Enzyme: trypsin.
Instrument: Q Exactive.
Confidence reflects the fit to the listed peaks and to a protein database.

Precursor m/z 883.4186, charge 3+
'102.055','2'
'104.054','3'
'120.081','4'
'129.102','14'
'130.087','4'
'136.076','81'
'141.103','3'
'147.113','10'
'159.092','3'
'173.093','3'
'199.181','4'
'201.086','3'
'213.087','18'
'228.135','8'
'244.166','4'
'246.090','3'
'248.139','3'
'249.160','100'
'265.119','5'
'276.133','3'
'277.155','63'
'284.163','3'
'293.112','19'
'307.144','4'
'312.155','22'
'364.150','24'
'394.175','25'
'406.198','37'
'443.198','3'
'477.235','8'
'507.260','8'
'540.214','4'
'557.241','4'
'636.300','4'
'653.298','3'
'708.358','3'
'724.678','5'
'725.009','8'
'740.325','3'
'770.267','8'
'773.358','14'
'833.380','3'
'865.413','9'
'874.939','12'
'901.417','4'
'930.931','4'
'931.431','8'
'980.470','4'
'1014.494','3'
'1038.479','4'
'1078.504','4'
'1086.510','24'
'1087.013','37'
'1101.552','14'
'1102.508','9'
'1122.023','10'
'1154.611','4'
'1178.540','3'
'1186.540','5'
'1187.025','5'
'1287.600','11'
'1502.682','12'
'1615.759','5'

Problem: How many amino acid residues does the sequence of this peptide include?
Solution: Residues: 22.

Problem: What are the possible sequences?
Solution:
- IYEAPDVMNLSQWSLQHEISC[+57.0215]K (0.99)

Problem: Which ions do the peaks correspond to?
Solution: 102.055: imm(E); 104.054: imm(M); 129.102: y1-H2O; 130.087: y1-NH3; 136.076: imm(Y); 147.113: y1; 159.092: imm(W); 173.093: internal-EA-CO; 201.086: internal-EA; 213.087: internal-PD; 228.135: internal-NL; 246.090: internal-MN; 249.160: a2; 265.119: internal-YE-CO; 277.155: b2; 293.112: internal-YE; 307.144: y2; 312.155: internal-PDV; 364.150: internal-YEA; 394.175: y3; 406.198: b3; 477.235: b4; 507.260: y4; 557.241: internal-PDVMN; 636.300: y5; 773.358: y6; 865.413: y14^2; 901.417: y7; 930.931: y15^2; 931.431: y15^2+i; 980.470: y16^2; 1014.494: y8; 1086.510: y18^2; 1087.013: y18^2+i; 1101.552: y9; 1122.023: y19^2; 1186.540: y20^2; 1287.600: y10; 1502.682: y12; 1615.759: y13

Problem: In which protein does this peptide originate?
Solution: Nucleoporin SEH1 (SEH1L, Q96EE3), residues 141 to 162.